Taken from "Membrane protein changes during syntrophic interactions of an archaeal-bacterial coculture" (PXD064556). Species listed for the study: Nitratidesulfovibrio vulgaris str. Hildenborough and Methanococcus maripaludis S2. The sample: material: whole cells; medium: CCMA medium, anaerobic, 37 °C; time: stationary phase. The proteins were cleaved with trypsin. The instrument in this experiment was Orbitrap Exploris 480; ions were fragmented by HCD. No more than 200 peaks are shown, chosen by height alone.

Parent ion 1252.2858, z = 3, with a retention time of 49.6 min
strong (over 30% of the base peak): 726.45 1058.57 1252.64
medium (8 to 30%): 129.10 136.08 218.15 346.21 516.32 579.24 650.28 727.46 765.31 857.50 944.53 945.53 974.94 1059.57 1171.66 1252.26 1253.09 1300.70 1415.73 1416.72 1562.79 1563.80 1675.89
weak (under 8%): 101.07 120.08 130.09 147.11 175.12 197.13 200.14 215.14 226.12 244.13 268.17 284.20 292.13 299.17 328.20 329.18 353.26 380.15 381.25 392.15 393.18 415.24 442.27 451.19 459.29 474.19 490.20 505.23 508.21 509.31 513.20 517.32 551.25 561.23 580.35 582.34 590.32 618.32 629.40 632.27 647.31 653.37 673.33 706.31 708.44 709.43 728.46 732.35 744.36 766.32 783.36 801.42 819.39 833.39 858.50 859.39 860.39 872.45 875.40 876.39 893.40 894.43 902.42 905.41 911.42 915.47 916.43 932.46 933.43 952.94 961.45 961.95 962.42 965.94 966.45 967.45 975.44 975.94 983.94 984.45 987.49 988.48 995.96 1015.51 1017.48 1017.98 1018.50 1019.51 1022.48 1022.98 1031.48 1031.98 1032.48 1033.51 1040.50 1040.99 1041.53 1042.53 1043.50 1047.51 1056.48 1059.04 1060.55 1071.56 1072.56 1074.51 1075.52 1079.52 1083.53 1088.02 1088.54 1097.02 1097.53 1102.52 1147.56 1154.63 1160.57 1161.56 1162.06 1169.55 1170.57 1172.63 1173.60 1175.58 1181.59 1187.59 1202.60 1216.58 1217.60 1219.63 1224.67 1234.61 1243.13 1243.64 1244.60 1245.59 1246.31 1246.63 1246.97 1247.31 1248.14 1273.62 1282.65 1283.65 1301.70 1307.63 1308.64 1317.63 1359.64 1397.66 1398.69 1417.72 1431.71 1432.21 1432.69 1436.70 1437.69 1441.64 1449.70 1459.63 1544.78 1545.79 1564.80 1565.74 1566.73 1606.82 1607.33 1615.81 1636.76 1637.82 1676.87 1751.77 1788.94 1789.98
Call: GAYTDAADKPGLFEEADGGTLLFDELNSMPLGLQAK (confidence 99%)
Formula: C166H256N40O57S | Monoisotopic mass: 3753.8084 Da | Mass error: +7.2 ppm | Share of listed intensity explained: 65% | Bond coverage: 30 of 35 | Organism: Nitratidesulfovibrio vulgaris | Precursor neutral mass: 3753.836 Da
Assignments: 101.07: a2; 120.08: immonium F; 129.10: y1-H2O; 130.09: y1-NH3; 136.08: immonium Y; 147.11: y1; 197.13: internal TL-H2O; 200.14: y2-H2O; 215.14: internal TL; 218.15: y2; 244.13: internal DK; 268.17: internal PGL; 284.20: internal LGL; 292.13: b3; 299.17: internal GLQ; 328.20: y3-H2O; 329.18: y3-NH3; 346.21: y3; 380.15: internal YTD; 381.25: internal PLGL; 392.15: internal FDE; 393.18: b4; 415.24: internal PGLF; 442.27: y4-NH3; 459.29: y4; 490.20: b5-H2O; 505.23: internal LFDE; 508.21: b5; 509.31: internal PLGLQ; 516.32: y5; 517.32: y5 isotope; 551.25: a6; 561.23: b6-H2O; 579.24: b6; 580.35: internal PLGLQA; 629.40: y6; 632.27: b7-H2O; 650.28: b7; 673.33: internal PGLFEE; 709.43: y7-NH3; 726.45: y7; 727.46: y7 isotope; 728.46: y7 2nd isotope; 765.31: b8; 783.36: b15++; 857.50: y8; 858.50: y8 isotope; 875.40: b9-H2O; 876.39: b17++; 893.40: b9; 933.43: b19++; 944.53: y9; 945.53: y9 isotope; 974.94: b20-H2O++; 975.44: b20-H2O++ isotope; 975.94: b20-H2O++ 2nd isotope; 983.94: b20++; 1031.48: b21-H2O++; 1031.98: b21-H2O++ isotope; 1032.48: b21-H2O++ 2nd isotope; 1040.50: b21++; 1041.53: y10-NH3; 1042.53: y10-NH3 isotope; 1058.57: y10; 1059.57: y10 isotope; 1088.02: b22-H2O++; 1097.02: b22++; 1097.53: b22++ isotope; 1154.63: y11-NH3; 1160.57: b12; 1161.56: b23-H2O++; 1162.06: b23-H2O++ isotope; 1170.57: b23++; 1171.66: y11; 1300.70: y12; 1301.70: y12 isotope; 1307.63: b13; 1308.64: b13 isotope; 1397.66: b27-NH3++; 1398.69: y13-NH3; 1415.73: y13; 1416.72: y13 isotope; 1417.72: y13 2nd isotope; 1431.71: y27++; 1432.21: y27++ isotope; 1436.70: b14; 1437.69: b14 isotope; 1544.78: y14-H2O; 1545.79: y14-NH3; 1562.79: y14; 1563.80: y14 isotope; 1564.80: y14 2nd isotope; 1565.74: b15; 1566.73: b15 isotope; 1615.81: y31-NH3++; 1636.76: b16; 1675.89: y15; 1751.77: b17; 1788.94: y16